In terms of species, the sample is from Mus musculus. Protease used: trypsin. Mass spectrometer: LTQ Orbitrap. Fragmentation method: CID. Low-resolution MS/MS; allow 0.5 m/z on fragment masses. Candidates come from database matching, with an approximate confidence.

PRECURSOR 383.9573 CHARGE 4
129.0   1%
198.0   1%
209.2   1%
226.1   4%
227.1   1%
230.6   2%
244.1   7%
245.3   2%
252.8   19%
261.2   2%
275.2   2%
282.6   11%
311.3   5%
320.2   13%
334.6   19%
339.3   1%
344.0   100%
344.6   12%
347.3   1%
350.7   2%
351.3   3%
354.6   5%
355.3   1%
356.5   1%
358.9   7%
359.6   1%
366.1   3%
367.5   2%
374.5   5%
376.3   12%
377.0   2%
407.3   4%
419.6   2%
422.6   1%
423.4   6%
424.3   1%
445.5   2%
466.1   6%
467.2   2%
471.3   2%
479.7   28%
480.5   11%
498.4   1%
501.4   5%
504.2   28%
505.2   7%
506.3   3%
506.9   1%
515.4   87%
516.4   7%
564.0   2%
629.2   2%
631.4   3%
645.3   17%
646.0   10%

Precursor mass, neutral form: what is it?
M = (m/z − 1.00728) × 4 = 1531.800 Da.

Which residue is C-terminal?
Lysine, i.e. K.

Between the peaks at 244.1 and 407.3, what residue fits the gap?
Spacing 163.2 -> tyrosine (Y), residue mass 163.1.

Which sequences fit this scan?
{"HHRREELAPYPK": "99%"}

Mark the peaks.
344.0 (b8+++) | 515.4 (b8++) | 504.2 (y4) | 479.7 (b7++) | 252.8 (y4++) | 645.3 (b10++) | 320.2 (b7+++) | 344.6 (y6++) | 376.3 (b9+++) | 282.6 (b6+++) | 505.2 (y4 iso1) | 244.1 (y2) | 423.4 (b6++) | 226.1 (y2-H2O) | 407.3 (y3) | 564.0 (b9++) | 275.2 (b2)

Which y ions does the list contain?
y2, y3, y4 and y6.

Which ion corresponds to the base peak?
At m/z 344.0 the ion is b8+++, which denotes the first 8 residues (HHRREELA), charge 3+.

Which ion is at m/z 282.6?
m/z: 282.6 | Ion: b6+++ | Description: the first 6 residues (HHRREE), charge 3+

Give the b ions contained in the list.
b2, b6, b7, b8, b9 and b10.